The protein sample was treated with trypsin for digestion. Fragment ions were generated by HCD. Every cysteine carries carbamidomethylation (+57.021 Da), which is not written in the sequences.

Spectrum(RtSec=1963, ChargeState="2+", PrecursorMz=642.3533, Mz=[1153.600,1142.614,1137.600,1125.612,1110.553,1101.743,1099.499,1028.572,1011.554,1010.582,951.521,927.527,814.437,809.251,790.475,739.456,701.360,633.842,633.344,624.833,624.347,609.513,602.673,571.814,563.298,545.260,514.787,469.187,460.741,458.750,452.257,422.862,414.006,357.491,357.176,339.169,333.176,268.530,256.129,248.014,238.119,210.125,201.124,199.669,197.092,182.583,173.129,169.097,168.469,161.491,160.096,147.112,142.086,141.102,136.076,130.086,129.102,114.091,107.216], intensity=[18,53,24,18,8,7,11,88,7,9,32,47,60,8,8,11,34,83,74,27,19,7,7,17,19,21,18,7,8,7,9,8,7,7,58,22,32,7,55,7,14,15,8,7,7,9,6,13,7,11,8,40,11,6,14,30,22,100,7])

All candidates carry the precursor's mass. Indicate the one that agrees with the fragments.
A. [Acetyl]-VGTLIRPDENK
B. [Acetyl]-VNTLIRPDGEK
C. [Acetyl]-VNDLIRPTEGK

Pick B, [Acetyl]-VNTLIRPDGEK. Matched b and y ions stand at 5 for A, 16 for B and 10 for C.

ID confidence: secure, 99%
Peak labels: 147.112 -> y1+; 333.176 -> y3+; 545.260 -> y5+; 701.360 -> y6+; 814.437 -> y7+; 927.527 -> y8+; 1028.572 -> y9+; 514.787 -> y9++; 1142.614 -> y10+; 571.814 -> y10++; 142.086 -> b1+; 256.129 -> b2+; 357.176 -> b3+; 739.456 -> b6+; 951.521 -> b8+; 1137.600 -> b10+; 129.102 -> y1-H2O+; 130.086 -> y1-NH3+; 1010.582 -> y9-H2O+; 1011.554 -> y9-NH3+; 563.298 -> y10-NH3++; 238.119 -> b2-H2O+; 339.169 -> b3-H2O+; 452.257 -> b4-H2O+; 114.091 -> a1+; 633.344 -> parent-H2O++; 633.842 -> parent-NH3++